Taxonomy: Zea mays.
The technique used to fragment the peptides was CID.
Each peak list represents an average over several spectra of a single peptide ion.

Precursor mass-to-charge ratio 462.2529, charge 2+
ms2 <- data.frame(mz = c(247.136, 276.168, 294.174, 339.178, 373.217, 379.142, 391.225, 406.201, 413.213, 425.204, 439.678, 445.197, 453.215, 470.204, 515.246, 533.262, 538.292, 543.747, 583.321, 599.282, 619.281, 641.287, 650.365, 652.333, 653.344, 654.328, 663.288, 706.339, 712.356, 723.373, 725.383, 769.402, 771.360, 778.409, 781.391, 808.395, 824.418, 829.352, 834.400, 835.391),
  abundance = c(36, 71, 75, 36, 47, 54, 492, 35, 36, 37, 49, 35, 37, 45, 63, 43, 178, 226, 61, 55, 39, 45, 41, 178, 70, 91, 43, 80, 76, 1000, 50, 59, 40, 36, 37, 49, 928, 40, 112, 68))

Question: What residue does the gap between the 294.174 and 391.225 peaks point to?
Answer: Between the peaks lies a gap of 97.051, matching proline (P), for which the residue mass is 97.053.

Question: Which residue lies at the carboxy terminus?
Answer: Lysine, K.

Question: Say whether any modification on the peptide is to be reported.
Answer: Nope.

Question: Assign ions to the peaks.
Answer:
y2	294.174
y3	391.225
y4	538.292
y5	652.333
y6	723.373
y7	824.418
b5	533.262
y2-H2O	276.168
y3-H2O	373.217
y6-NH3	706.339
b5-H2O	515.246
y5 13C	653.344

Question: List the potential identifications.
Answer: VTANFPFK 99%

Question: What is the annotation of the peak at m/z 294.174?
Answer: You are looking at y2 at m/z 294.174, which corresponds to the last 2 residues (FK), charge 1+.

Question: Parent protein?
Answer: Ferredoxin-thioredoxin reductase, variable chain (P80680), residues 60 to 67.